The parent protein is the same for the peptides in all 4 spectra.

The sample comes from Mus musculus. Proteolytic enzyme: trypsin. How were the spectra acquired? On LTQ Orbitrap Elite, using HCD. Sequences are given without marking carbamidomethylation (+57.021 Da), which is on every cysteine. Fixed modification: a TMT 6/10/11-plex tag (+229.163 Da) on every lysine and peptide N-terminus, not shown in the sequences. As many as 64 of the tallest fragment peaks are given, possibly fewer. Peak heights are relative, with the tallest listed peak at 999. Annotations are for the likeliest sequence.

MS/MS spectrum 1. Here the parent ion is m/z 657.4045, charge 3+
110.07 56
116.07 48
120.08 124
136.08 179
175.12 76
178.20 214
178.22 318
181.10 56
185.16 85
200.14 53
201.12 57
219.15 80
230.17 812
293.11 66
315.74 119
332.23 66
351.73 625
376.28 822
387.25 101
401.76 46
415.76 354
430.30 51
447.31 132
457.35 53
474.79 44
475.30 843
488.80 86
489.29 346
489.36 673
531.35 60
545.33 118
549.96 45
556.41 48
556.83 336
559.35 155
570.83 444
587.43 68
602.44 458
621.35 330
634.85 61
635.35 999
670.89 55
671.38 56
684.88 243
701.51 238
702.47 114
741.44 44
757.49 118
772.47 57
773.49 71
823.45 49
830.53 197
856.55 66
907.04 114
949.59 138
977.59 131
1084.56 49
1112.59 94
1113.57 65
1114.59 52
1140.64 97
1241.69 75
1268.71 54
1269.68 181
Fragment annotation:
376.28  y1
489.36  y2
602.44  y3
701.51  y4
587.43  b1
702.47  b2
351.73  b2++
773.49  b3
387.25  b3++
415.76  b4++
977.59  b5
489.29  b5++
1140.64  b6
570.83  b6++
1269.68  b7
635.35  b7++
684.88  b8++
488.80  y6-NH3++
949.59  a5
1241.69  a7
293.11  int(YE)
120.08  imm. F
136.08  imm. Y
230.17  tag ion
Match: KDAGFYEVILK, probability 99%

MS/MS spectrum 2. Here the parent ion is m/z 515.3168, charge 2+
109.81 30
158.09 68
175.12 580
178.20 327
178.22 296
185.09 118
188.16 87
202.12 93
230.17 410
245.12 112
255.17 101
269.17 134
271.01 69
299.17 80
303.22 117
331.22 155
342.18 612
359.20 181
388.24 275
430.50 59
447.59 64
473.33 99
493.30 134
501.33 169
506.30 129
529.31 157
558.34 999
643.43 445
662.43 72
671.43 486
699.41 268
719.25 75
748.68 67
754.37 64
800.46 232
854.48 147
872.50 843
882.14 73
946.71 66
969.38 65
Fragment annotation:
175.12  y1
359.20  y3
529.31  y5
699.41  y7
331.22  b1
388.24  b2
501.33  b3
558.34  b4
671.43  b5
158.09  y1-NH3
245.12  y2-NH3
342.18  y3-NH3
303.22  a1
473.33  a3
643.43  a5
506.30  prec-H2O++
185.09  int(PS)
230.17  tag ion
Match: TGIGLPSR, probability 99%

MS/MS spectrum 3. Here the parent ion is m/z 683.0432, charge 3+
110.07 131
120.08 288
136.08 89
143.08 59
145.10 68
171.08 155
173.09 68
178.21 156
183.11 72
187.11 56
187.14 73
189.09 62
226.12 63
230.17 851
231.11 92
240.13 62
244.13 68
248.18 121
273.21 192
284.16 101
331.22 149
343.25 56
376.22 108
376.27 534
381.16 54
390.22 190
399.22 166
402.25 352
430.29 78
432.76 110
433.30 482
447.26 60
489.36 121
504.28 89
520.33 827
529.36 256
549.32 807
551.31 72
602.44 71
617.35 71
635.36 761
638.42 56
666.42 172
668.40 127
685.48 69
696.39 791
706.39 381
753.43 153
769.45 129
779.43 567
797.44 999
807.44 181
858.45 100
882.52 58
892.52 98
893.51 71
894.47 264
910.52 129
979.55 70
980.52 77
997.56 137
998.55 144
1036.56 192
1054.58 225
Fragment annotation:
376.27  y1
433.30  y2
520.33  y3
635.36  y4
706.39  y5
807.44  y6
894.47  y7
331.22  b1
402.25  b2
549.32  b3
696.39  b4
797.44  b5
910.52  b6
997.56  b7
1054.58  b8
617.35  y4-H2O
779.43  b5-H2O
892.52  b6-H2O
979.55  b7-H2O
1036.56  b8-H2O
668.40  a4
769.45  a5
145.10  int(TA-CO)
171.08  int(ST-H2O)
173.09  int(TA)
187.11  int(VS)
189.09  int(ST)
226.12  int(SGV-H2O)
244.13  int(SGV)
120.08  imm. F
230.17  tag ion
Match: TAFFTISGVSTADSGK, probability 99%

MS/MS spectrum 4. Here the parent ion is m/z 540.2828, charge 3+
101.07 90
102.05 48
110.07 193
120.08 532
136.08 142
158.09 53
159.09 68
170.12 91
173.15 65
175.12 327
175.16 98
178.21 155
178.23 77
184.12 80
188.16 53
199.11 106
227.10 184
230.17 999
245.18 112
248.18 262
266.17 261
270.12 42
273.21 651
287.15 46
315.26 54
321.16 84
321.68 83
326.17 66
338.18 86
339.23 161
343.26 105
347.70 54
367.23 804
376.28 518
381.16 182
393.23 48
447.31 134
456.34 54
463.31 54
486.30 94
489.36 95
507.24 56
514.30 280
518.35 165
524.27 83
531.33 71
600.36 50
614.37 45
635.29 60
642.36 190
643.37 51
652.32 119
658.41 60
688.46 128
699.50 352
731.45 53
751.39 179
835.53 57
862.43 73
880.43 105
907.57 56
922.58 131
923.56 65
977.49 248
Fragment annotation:
175.12  y1
338.18  y2
524.27  y3
652.32  y4
751.39  y5
880.43  y6
977.49  y7
367.23  b1
184.12  b1++
514.30  b2
642.36  b3
321.68  b3++
158.09  y1-NH3
321.16  y2-NH3
507.24  y3-NH3
635.29  y4-NH3
339.23  a1
486.30  a2
199.11  int(PE-CO)
227.10  int(PE)
326.17  int(PEV)
101.07  imm. Q
102.05  imm. E
110.07  imm. H
120.08  imm. F
136.08  imm. Y
159.09  imm. W
230.17  tag ion
Match: HFQPEVQWYR, probability 99%

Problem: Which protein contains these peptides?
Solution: Myomesin-1 (Myom1, Q62234).